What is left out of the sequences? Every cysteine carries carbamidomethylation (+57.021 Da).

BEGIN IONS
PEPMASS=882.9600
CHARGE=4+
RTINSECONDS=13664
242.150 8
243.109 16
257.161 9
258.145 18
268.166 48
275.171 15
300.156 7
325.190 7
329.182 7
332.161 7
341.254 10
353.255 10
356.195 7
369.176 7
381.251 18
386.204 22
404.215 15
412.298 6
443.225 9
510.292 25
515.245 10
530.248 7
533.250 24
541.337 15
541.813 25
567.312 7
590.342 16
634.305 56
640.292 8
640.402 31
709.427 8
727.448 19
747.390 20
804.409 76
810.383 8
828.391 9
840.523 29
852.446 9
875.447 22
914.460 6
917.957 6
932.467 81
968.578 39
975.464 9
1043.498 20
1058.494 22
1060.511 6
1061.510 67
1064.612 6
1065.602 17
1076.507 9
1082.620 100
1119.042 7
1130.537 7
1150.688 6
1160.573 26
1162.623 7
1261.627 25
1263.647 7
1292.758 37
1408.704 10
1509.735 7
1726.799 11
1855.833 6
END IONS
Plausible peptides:
1. KLVAEVSLQNPLPVALEGCTFTVEGAGLTEEQK with an M+1 precursor (90%)
PTMs: only the fixed ones | Theoretical neutral mass: 3526.8229 Da | Share of listed intensity explained: 86% | From protein: Protein-glutamine gamma-glutamyltransferase 2 (TGM2, P21980) | Protein positions: 602-634 | Precursor neutral mass: 3527.811 Da (M+1 peak)
Peak annotations: {"242.150": "int. LQ", "243.109": "int. QN", "257.161": "y_2-H2O", "258.145": "y_2-NH3", "268.166": "int. PVA", "275.171": "y_2", "300.156": "int. VAE", "325.190": "int. NPL", "329.182": "int. SLQ", "341.254": "b_3", "356.195": "int. LQN", "381.251": "int. LPVA", "386.204": "y_3-H2O", "404.215": "y_3", "412.298": "b_4", "443.225": "int. SLQN", "510.292": "int. PVALE", "515.245": "y_4-H2O", "533.250": "y_4", "541.337": "b_5", "541.813": "b_10 2+", "567.312": "int. PVALEG", "590.342": "b_11 2+", "634.305": "y_5", "640.402": "b_6", "709.427": "b_7-H2O", "747.390": "y_6", "804.409": "y_7", "840.523": "b_8", "875.447": "y_8", "914.460": "y_9-H2O", "932.467": "y_9", "968.578": "b_9", "1043.498": "y_10-H2O", "1061.510": "y_10", "1064.612": "b_10-H2O", "1065.602": "b_10-NH3", "1082.620": "b_10", "1160.573": "y_11", "1261.627": "y_12", "1292.758": "b_12", "1408.704": "y_13", "1509.735": "y_14", "1726.799": "y_16", "1855.833": "y_17"}

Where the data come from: The sample is from Homo sapiens. Recorded for this sample: material: eutopic endometrial stromal cells; method: SILAC spike-in standard, Q Exactive LC-MS/MS. Protease for the digest: trypsin. Peptides were fragmented with HCD.